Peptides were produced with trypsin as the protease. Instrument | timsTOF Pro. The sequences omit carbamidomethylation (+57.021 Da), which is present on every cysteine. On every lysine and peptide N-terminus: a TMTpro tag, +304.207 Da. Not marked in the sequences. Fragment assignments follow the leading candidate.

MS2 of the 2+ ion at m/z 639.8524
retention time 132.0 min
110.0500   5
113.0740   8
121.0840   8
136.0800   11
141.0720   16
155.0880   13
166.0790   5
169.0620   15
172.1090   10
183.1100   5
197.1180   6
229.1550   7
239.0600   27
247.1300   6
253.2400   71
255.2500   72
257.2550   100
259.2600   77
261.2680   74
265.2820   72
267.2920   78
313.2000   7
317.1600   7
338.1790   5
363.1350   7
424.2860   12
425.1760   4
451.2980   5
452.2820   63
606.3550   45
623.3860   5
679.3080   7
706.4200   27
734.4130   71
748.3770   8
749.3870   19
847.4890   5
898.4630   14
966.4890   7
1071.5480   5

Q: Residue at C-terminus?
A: Residue: leucine or isoleucine (L/I).

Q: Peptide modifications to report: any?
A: No, there is none to report.

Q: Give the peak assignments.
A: y2 at 247.1300, a1 at 424.2860, b1 at 452.2820, b3 at 606.3550, a4 at 706.4200, b4 at 734.4130, b5 at 847.4890

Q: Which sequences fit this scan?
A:
#1 FPGQLNADL	high

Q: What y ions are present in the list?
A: y2.

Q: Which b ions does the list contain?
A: b1, b3, b4 and b5.

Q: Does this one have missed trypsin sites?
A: It has none.